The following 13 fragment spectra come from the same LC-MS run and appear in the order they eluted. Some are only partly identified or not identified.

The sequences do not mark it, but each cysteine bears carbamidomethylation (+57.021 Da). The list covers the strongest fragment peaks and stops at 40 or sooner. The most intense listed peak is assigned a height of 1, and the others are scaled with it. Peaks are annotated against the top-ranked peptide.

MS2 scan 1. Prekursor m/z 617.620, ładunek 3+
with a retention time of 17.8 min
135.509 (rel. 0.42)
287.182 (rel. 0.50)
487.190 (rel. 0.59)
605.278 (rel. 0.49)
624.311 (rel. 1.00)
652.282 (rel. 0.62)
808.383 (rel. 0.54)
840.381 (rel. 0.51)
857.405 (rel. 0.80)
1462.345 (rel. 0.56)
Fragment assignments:
624.31,y5
652.28,b5
808.38,b7
840.38,y7
Proposed sequence: RHNEDVGTTTDTANYR with an M+1 precursor (highly likely)

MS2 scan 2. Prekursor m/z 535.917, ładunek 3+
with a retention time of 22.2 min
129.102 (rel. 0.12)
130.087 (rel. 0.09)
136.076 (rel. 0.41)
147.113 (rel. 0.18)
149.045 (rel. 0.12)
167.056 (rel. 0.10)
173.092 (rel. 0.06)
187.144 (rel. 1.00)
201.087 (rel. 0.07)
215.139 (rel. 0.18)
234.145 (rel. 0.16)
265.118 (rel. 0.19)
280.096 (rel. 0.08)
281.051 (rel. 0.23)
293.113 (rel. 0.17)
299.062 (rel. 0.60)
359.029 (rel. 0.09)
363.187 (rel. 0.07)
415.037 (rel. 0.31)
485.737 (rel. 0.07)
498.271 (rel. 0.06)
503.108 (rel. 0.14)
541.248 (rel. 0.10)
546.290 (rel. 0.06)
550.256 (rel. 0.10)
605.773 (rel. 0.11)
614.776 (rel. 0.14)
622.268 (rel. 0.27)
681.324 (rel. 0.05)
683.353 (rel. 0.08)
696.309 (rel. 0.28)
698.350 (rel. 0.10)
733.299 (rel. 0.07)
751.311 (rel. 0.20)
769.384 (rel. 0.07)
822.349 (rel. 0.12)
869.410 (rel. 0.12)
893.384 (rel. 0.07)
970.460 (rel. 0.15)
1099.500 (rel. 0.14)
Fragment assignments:
129.10,y1-H2O
130.09,y1-NH3
136.08,immonium Y
147.11,y1
173.09,internal AE-CO
187.14,a2
201.09,internal AE
215.14,b2
265.12,internal YE-CO
293.11,internal YE
485.74,y9++
541.25,y10-H2O++
546.29,y5
550.26,y10++
605.77,y11-H2O++
614.78,y11++
683.35,y6
696.31,y12++
869.41,y8
970.46,y9
1099.50,y10
Proposed sequence: TLYEETGEHAQAEK (almost certain)

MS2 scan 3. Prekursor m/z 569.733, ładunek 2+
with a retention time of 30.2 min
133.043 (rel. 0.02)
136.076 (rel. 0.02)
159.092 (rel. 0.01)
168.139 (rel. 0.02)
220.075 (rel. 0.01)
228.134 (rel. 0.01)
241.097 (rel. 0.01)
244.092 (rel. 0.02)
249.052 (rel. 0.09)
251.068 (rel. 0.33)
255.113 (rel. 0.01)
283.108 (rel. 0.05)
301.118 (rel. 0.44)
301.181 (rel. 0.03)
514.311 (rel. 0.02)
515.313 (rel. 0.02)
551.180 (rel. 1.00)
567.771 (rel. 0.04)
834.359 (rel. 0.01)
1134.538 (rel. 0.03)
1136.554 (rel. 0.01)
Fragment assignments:
136.08,immonium Y
Proposed sequence: DPYM[Oxidation]FHQAN (about even)

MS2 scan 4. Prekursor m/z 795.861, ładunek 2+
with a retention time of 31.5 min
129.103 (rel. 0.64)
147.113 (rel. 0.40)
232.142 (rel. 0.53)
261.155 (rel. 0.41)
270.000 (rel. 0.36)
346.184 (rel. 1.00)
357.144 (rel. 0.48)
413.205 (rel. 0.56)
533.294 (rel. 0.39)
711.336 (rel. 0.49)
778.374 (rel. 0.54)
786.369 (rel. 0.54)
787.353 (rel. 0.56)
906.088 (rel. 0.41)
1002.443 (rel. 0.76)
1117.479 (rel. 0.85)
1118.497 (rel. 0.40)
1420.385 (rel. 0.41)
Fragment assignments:
129.10,y1-H2O
147.11,y1
261.16,y2
357.14,b4-NH3
711.34,y6
1002.44,y9
1117.48,y10
Proposed sequence: QTGSVDGYAYTDANK with an M+1 precursor (highly likely)

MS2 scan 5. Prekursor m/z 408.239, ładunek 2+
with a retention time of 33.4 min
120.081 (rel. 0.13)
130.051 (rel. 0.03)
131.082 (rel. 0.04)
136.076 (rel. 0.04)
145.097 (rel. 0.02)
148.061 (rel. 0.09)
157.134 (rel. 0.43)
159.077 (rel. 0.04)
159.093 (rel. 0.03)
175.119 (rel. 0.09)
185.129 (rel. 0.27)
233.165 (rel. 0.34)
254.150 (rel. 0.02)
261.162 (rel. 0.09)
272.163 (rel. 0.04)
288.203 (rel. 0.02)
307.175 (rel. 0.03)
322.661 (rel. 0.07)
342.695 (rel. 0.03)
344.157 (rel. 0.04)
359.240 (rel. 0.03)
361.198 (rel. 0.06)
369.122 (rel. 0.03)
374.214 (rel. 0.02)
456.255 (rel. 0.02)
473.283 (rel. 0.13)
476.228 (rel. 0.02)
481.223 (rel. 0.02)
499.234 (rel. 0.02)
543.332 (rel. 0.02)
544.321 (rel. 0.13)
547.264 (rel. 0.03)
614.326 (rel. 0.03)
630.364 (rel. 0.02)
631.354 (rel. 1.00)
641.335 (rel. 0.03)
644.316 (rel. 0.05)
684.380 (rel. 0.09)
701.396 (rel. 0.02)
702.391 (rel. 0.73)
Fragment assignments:
131.08,internal AS-CO
157.13,a2
159.08,internal AS
175.12,y1
185.13,b2
254.15,b3-H2O
272.16,b3
288.20,y2
307.18,y6-H2O++
342.70,y7-H2O++
344.16,internal ASAN
359.24,y3
456.26,y4-NH3
473.28,y4
544.32,y5
614.33,y6-NH3
631.35,y6
684.38,y7-H2O
702.39,y7
Proposed sequence: IASANAIR (almost certain)

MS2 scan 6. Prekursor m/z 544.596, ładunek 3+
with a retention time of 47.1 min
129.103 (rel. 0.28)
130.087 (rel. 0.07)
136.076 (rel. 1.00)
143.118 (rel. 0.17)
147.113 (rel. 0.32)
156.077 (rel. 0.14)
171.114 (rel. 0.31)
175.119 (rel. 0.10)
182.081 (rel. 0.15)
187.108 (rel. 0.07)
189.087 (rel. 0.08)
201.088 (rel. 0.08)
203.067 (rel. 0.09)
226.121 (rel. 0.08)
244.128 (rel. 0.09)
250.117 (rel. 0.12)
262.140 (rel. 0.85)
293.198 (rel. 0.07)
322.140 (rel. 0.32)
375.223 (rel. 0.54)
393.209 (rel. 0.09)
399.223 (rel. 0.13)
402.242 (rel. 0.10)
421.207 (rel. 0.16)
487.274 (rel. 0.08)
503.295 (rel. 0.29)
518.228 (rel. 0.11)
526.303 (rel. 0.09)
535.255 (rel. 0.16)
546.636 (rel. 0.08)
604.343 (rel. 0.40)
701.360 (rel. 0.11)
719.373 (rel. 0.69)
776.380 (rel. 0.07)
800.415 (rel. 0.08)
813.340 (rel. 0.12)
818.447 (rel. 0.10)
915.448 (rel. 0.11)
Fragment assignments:
136.08,immonium Y
175.12,y1
322.14,b3
402.24,y3
421.21,b4
503.30,y4
518.23,b5-NH3
535.26,b5
604.34,y5
701.36,y6-H2O
719.37,y6
800.42,y7-H2O
813.34,b7
818.45,y7
915.45,y8-H2O
Proposed sequence: TGYVNYDVDTTNLR with an M+1 precursor (almost certain)

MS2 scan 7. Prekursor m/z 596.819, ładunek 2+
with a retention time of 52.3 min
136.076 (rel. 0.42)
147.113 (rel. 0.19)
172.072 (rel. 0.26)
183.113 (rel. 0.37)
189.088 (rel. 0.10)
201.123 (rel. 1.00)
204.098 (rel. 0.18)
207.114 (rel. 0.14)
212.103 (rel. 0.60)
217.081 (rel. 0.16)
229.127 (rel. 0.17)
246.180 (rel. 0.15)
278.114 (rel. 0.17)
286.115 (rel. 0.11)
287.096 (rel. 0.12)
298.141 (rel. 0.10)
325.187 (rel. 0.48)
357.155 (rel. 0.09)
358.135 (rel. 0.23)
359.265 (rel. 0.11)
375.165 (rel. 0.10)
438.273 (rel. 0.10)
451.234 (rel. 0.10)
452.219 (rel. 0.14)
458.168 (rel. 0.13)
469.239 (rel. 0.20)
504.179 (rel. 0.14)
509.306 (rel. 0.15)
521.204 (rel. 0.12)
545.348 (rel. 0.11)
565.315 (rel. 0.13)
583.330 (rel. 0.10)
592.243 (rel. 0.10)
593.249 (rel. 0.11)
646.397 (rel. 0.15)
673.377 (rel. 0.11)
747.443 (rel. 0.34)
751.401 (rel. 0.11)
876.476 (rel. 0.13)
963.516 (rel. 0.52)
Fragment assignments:
147.11,y1
201.12,a2
246.18,y2
298.14,b3-H2O
359.27,y3
545.35,y4
646.40,y5
747.44,y6
876.48,y7
963.52,y8
Proposed sequence: EVSETTWLVK with an M+1 precursor (almost certain)

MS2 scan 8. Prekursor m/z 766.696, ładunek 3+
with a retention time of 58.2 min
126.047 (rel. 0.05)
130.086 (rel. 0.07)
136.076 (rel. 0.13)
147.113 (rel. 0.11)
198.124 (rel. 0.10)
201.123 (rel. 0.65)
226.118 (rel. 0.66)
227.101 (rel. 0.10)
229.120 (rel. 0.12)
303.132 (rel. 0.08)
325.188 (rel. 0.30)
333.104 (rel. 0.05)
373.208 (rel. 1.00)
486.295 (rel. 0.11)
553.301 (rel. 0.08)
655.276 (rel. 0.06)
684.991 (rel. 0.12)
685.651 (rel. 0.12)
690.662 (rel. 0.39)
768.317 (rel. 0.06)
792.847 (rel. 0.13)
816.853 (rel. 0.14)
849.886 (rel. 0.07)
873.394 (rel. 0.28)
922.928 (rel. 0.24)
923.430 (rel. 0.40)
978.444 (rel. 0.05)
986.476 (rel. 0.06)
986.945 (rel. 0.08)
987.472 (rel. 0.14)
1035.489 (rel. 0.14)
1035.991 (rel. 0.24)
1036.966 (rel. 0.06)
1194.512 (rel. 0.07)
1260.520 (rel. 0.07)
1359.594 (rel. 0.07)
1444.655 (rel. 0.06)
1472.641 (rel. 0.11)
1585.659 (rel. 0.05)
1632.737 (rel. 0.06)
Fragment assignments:
130.09,y1-NH3
136.08,immonium Y
147.11,y1
198.12,internal PQ-CO
201.12,a2
226.12,internal PQ
227.10,internal PE
229.12,b2
325.19,internal PQV
373.21,y3
486.30,y4
553.30,b5
690.66,y18+++
816.85,y14++
873.39,y15++
922.93,y16++
923.43,y16++ isotope
978.44,y17-NH3++
986.48,y8
986.95,y17++
1035.49,y18++
1035.99,y18++ isotope
1194.51,y10
Proposed sequence: DLPQVISTSYGENEQEIPEK and a sodium ion in place of a proton (+21.982 Da), position not fixed by the fragments (highly likely)

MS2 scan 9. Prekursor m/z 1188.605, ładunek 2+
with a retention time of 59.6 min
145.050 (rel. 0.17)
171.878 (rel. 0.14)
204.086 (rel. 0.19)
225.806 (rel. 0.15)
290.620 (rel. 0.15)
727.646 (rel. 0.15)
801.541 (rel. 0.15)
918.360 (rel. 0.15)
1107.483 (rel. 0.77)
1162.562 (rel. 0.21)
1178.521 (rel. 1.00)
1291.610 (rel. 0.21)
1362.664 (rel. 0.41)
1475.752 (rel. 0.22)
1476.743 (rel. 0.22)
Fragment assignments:
1107.48,y10
1178.52,y11
1291.61,y12
1362.66,y13
1475.75,y14
1476.74,y14 isotope
Proposed sequence: GTSITAQQIIAIAPSSAQSCTNR with an M+1 precursor (about even)

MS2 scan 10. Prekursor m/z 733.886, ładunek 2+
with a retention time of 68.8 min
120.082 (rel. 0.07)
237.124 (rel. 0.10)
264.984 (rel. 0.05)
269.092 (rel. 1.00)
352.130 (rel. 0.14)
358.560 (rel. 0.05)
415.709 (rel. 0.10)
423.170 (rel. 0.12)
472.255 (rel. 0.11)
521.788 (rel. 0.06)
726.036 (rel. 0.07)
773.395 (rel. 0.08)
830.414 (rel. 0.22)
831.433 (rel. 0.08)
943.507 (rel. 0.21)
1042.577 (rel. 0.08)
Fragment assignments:
120.08,immonium F
237.12,y2
415.71,b8++
472.26,b9++
521.79,b10++
773.40,b7
830.41,b8
943.51,b9
1042.58,b10
Proposed sequence: RYPDAGIGIVSTAF (highly likely)

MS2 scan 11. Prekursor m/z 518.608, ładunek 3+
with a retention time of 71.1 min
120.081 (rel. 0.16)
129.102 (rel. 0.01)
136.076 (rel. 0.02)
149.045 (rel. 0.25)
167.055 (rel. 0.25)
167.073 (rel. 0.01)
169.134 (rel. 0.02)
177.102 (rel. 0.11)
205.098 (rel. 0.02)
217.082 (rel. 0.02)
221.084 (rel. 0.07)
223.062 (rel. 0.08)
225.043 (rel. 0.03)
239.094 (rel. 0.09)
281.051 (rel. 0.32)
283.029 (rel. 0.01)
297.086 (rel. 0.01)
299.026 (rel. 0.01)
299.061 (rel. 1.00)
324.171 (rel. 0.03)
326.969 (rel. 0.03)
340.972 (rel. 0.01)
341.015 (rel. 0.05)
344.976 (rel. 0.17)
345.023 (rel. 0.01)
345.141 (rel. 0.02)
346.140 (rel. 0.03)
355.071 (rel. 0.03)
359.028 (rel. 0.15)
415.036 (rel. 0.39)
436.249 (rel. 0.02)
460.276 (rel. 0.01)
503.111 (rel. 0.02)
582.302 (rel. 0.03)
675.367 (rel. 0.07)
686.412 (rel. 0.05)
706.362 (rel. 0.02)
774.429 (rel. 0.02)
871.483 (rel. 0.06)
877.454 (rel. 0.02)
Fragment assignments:
120.08,immonium F
129.10,y1-H2O
177.10,a2
205.10,b2
436.25,y8++
460.28,y4
675.37,y6
774.43,y7
871.48,y8
877.45,b8
Proposed sequence: GFDTFLPVSQEIAK with an M+2 precursor (more likely than not)

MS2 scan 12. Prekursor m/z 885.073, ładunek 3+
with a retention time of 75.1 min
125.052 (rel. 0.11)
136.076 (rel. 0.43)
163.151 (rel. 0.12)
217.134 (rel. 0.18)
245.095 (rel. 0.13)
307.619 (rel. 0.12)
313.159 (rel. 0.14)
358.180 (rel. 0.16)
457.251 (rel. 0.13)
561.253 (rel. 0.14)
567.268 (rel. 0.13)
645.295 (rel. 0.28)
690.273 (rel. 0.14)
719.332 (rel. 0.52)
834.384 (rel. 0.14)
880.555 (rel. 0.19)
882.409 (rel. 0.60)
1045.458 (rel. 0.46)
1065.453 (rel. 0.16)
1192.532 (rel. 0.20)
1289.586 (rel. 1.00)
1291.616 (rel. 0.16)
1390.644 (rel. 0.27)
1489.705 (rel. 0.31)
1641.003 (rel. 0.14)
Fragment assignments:
136.08,immonium Y
245.10,internal PM[Oxidation]
358.18,internal PM[Oxidation]L
457.25,internal PM[Oxidation]LV
561.25,y5
645.30,y11++
690.27,b7-H2O
719.33,y7
882.41,y8
1045.46,y9
1065.45,b10
1192.53,y10
1289.59,y11
1390.64,y12
1489.71,y13
Proposed sequence: SGSPDYTPM[Oxidation]LVVTPFYYGTEAEGR (highly likely)

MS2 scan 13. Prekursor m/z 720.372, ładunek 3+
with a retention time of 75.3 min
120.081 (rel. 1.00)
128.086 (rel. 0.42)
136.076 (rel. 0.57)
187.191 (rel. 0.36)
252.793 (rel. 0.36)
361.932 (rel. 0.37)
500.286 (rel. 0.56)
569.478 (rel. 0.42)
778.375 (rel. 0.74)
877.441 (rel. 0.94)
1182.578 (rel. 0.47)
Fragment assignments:
120.08,immonium F
136.08,immonium Y
500.29,y4
778.38,y6
877.44,y7
1182.58,b13
Proposed sequence: NAAGANPPTAGIFVVYDLPDR with an M+1 precursor (about even)

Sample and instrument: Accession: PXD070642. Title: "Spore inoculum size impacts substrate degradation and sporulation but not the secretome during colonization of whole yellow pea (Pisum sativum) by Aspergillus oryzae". Species listed for the study: Lathyrus oleraceus and Aspergillus oryzae RIB40. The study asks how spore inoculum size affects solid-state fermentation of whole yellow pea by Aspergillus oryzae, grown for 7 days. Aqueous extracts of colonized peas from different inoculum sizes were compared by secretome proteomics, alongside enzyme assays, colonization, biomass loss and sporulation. Protein cleavage by trypsin. Recorded on Orbitrap Exploris 480.